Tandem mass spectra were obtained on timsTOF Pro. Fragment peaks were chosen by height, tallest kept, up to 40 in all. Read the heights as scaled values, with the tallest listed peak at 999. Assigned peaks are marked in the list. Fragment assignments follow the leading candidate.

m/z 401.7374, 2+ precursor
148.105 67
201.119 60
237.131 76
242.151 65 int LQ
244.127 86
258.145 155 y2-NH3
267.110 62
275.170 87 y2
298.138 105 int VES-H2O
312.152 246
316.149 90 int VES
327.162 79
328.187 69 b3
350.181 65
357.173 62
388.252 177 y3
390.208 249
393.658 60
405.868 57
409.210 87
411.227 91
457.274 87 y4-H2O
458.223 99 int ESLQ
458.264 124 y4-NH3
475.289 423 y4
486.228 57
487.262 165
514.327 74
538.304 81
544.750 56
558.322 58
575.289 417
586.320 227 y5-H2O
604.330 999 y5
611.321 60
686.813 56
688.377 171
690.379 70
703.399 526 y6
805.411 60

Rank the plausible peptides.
{"VVESLQK": 0.99}

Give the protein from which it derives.
Peroxiredoxin (LOC101498199, A0A1S2YLK9, Cicer arietinum), residues 158 to 164 (not unique: other genes encoding it, 2).

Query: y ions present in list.
y2, y3, y4, y5 and y6.

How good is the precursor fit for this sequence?
By calculation the m/z is 401.7371, which means an error of +0.8 ppm.

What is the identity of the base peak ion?
The signal at m/z 604.330 corresponds to y5, namely the last 5 residues (ESLQK), charge 1+.